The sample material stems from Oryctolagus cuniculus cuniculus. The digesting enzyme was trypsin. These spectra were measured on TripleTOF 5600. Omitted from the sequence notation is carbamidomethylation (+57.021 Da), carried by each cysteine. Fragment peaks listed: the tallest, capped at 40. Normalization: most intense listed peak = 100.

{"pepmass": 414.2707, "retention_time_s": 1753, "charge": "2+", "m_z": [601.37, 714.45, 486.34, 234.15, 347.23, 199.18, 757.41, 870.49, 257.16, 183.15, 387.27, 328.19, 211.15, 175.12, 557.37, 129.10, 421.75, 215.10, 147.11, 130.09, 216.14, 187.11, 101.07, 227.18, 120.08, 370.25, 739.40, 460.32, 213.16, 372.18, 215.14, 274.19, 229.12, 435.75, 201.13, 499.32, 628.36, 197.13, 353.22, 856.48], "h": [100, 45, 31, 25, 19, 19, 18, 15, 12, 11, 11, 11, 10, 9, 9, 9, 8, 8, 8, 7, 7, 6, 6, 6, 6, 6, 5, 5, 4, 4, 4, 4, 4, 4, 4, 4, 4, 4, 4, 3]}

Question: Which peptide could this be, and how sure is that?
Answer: ILDVIVR
Est. probability: 99%

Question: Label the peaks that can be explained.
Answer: {"y5": 601.37, "y6": 714.45, "y4": 486.34, "a2": 199.18, "y2-NH3": 257.16, "y3": 387.27, "internal LDV": 328.19, "y1": 175.12, "internal DV": 215.10, "internal DV-CO": 187.11, "b2": 227.18, "y3-NH3": 370.25, "internal VI": 213.16, "y2": 274.19}